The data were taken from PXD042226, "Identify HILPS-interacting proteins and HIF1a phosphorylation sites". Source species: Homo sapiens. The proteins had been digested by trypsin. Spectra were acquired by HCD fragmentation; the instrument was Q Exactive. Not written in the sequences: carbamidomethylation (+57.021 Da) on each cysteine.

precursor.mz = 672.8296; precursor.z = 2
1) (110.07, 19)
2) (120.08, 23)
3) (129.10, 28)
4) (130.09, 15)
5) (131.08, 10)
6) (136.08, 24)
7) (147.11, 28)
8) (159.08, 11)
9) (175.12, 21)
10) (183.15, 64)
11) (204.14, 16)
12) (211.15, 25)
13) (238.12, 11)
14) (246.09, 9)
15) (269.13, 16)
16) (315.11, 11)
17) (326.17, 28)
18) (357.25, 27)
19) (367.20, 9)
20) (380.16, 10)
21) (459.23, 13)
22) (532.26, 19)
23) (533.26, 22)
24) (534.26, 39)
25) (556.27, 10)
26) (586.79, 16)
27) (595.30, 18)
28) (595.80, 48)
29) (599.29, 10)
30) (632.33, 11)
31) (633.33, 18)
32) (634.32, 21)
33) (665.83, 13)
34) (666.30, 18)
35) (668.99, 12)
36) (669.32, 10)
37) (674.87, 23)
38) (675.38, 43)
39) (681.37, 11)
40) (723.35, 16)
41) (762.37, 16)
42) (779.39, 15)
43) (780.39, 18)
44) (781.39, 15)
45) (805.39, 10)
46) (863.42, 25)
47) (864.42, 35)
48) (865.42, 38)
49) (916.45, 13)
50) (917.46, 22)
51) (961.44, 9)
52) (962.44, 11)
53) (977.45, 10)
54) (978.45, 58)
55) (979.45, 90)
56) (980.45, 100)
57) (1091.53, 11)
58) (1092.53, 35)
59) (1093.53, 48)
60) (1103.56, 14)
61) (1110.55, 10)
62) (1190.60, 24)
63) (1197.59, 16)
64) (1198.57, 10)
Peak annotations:
* 120.08 = imm F
* 129.10 = y1-H2O
* 130.09 = y1-NH3
* 136.08 = imm Y
* 147.11 = y1
* 204.14 = y2
* 367.20 = y3
* 599.29 = y10++
* 781.39 = y6
* 978.45 = b8
* 1092.53 = y9-H2O
* 1110.55 = y9
* 1197.59 = y10
Assignment: FSSIEREEYGK
P(correct): 0.99
Modified residues: none | Elemental formula: C59H89N15O21 | Precursor error: +6.6 ppm | Explained intensity: 20% | Taxon: Homo sapiens | Termini: one end was not made by the enzyme | Order not fixed by the main ion series: S3-E5, R6-E8